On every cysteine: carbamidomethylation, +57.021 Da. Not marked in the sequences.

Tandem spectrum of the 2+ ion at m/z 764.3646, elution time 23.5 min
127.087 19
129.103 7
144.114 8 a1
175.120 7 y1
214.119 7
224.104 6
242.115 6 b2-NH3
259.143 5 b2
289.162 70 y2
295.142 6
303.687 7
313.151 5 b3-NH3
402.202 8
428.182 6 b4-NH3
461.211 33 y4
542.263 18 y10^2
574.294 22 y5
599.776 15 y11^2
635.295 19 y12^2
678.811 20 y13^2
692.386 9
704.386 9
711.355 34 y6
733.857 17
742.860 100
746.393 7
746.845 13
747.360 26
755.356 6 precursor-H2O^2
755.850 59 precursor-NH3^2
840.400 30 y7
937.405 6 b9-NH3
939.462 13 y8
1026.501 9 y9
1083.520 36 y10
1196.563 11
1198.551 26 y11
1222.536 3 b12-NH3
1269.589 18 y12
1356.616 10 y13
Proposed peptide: [Carbamyl]-KSADGSVEHLGDNR, probability 0.55; alternatively K[Carbamyl]SADGSVEHLGDNR, probability 0.30
Same sequence; the site is what is uncertain.
Measured neutral mass: 1526.715 Da

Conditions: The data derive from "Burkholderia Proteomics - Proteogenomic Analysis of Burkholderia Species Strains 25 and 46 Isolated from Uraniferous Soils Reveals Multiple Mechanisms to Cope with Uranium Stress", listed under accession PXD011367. The sample was taken from Burkholderia sp. H5.7(2011). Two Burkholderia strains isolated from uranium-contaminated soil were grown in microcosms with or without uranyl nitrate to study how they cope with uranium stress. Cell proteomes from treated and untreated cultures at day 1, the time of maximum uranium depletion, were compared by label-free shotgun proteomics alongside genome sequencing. Sample details: strain: SRS-46; genome: SAMN08567954; material: cells; treatment: untreated (no uranium); dose: 0 µM uranium; time: 1 day; medium: 4 M medium with 0.04% yeast extract. The proteins had been digested by trypsin. Spectra were acquired on Q Exactive.